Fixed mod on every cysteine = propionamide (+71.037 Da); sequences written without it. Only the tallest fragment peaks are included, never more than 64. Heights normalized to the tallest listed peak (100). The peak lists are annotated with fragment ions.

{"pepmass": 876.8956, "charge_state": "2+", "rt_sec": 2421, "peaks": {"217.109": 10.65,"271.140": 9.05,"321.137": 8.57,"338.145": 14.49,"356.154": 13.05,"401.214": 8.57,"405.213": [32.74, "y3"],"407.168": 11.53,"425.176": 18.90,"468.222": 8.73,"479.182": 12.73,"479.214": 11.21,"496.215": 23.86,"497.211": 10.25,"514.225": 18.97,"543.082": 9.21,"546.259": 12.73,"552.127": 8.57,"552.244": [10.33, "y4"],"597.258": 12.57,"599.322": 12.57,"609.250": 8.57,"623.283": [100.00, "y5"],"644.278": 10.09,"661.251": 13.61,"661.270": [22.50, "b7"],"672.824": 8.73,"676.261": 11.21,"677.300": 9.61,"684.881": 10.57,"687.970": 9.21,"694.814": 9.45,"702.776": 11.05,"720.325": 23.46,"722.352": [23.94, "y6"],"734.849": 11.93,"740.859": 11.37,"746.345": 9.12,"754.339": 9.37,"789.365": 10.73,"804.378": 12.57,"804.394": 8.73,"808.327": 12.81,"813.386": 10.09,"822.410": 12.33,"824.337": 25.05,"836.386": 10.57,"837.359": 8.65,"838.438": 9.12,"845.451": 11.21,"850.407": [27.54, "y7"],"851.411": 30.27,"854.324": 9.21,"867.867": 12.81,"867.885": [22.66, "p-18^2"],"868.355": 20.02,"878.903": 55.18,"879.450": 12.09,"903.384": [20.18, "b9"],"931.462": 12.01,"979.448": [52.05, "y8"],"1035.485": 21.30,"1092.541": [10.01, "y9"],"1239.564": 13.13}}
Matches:
  [+27.9949]-ANTGSAMLEQVAM[+15.9949]TER | 30%
  none of these | 70%

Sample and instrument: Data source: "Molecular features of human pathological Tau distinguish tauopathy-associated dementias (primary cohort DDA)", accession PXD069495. The sample derives from Homo sapiens. Conditions of this sample: material: cerebral cortex; clinical group: chronic traumatic encephalopathy; extract: sarkosyl-insoluble fraction. Cleaved with trypsin. The instrument in this experiment was timsTOF Pro.